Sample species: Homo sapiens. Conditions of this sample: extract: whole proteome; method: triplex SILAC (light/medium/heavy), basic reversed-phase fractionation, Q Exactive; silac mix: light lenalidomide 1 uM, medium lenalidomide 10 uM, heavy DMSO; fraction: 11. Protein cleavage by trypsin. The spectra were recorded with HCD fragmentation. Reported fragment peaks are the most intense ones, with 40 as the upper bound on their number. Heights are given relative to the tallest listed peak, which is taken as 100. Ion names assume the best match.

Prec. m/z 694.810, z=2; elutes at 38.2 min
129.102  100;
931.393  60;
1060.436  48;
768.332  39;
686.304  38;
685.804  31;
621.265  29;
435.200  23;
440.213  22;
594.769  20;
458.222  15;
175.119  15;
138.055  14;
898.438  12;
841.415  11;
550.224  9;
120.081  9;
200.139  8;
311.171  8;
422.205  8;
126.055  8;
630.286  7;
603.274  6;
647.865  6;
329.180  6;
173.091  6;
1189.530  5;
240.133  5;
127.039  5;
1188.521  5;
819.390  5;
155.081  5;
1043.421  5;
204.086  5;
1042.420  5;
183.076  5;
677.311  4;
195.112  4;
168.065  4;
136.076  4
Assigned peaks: 175.119 = y1 +R; 435.200 = y3 +ME; 550.224 = y4 +D; 621.265 = y5 +A; 768.332 = y6 +F; 931.393 = y7 +Y; 1060.436 = y8 +E; 1188.521 = y9 +K; 594.769 = y9^2; 630.286 = y10^2 +A; 329.180 = b3 +EAK; 458.222 = b4 +E; 1042.420 = y8-18; 183.076 = b2-18; 311.171 = b3-18; 440.213 = b4-18; 603.274 = b5-18; 173.091 = a2; 685.804 = precursor-18^2; 200.139 = internal-AK; 120.081 = imm. F; 136.076 = imm. Y; 686.304 = precursor-18^2 M+1; 1043.421 = y8-18 M+1; 1189.530 = y9 M+1
Putative IDs:
1) EAKEYFADMER	near certain, 99%
Chemical formula: C60H89N15O21S; Theoretical neutral mass: 1387.6078 Da; Protein: DNA topoisomerase 2-beta (TOP2B, Q02880); Observed mass: 1387.605 Da; Order not fixed by the main ion series: M9-E10